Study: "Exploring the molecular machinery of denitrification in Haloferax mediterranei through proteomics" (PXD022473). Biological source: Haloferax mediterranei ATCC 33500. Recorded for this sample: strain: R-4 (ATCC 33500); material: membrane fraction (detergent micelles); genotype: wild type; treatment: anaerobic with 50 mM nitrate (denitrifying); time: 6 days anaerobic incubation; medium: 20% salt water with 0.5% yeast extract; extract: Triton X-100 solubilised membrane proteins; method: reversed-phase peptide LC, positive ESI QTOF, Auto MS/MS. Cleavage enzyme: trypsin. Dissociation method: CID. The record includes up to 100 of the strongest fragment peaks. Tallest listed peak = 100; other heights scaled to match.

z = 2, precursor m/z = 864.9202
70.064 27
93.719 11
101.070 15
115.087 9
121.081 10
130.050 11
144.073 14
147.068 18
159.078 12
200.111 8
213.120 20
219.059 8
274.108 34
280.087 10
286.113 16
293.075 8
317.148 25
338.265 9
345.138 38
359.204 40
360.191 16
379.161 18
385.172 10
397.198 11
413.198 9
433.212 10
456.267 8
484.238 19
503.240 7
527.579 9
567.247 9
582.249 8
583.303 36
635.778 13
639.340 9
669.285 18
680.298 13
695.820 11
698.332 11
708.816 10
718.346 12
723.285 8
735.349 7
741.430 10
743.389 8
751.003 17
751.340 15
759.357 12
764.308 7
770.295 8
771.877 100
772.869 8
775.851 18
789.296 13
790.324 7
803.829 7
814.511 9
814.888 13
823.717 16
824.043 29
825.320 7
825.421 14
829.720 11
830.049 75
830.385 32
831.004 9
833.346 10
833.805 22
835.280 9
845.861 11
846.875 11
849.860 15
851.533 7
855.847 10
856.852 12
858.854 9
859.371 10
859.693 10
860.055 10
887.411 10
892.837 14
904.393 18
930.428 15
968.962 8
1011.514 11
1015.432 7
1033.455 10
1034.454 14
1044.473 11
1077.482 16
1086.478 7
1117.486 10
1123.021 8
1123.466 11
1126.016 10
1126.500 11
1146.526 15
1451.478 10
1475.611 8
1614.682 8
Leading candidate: VSPEAVLQ[Deamidated]WTEEPSR
Chance of being right: 90%
Mods: deamidation on Q8; Molecular formula: C76H117N19O27; Precursor error: -6.2 ppm; Explained intensity: 21%; Precursor neutral mass: 1727.826 Da; Residues the ladder does not order: V1-S2, P3-E4, T10-E12, P13-R15
Matched peaks: 70.064 -> immonium P, 359.204 -> y3, 385.172 -> SPEA internal, 413.198 -> b4, 484.238 -> b5, 583.303 -> b6, 718.346 -> y6, 771.877 -> y13²⁺, 825.421 -> b8, 1011.514 -> b9, 1015.432 -> y8-H2O, 1033.455 -> y8, 1146.526 -> y9